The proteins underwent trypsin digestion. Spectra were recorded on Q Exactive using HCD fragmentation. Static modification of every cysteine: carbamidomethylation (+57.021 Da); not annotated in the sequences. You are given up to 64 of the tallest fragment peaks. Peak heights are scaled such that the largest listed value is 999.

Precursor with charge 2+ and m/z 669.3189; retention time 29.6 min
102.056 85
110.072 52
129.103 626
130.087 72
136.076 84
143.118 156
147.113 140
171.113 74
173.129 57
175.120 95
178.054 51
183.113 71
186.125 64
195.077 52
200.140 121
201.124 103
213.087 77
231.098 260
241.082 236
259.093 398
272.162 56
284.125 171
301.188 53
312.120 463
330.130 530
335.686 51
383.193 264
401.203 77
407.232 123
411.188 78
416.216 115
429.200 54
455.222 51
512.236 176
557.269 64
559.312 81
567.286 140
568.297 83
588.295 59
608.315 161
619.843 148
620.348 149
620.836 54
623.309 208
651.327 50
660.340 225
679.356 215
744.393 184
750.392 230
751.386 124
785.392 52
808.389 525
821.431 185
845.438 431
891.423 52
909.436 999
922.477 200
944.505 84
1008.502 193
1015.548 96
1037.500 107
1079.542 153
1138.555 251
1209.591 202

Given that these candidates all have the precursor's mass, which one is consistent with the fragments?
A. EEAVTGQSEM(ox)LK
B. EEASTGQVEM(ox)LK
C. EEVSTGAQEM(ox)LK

A (EEAVTGQSEM(ox)LK). Compare the matched b and y ions: 11 for A, 6 for B and 4 for C.

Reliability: 99%
Explained peaks:
- y1, 147.113
- y3, 407.232
- y5, 623.309
- y7, 808.389
- y8, 909.436
- y8²⁺, 455.222
- y9, 1008.502
- y10, 1079.542
- b2, 259.093
- b3, 330.130
- b4, 429.200
- y1-H2O, 129.103
- y1-NH3, 130.087
- y5-CH4SO, 559.312
- y7-CH4SO, 744.393
- y8-CH4SO, 845.438
- y8-H2O, 891.423
- y9-CH4SO, 944.505
- y10-CH4SO, 1015.548
- b2-H2O, 241.082
- b3-H2O, 312.120
- b4-H2O, 411.188
- b5-H2O, 512.236
- a1, 102.056
- a2, 231.098
- a4, 401.203
- int AV-CO, 143.118
- int AV, 171.113
- int VT-CO, 173.129
- int VT-H2O, 183.113
- int VT, 201.124
- int AVT, 272.162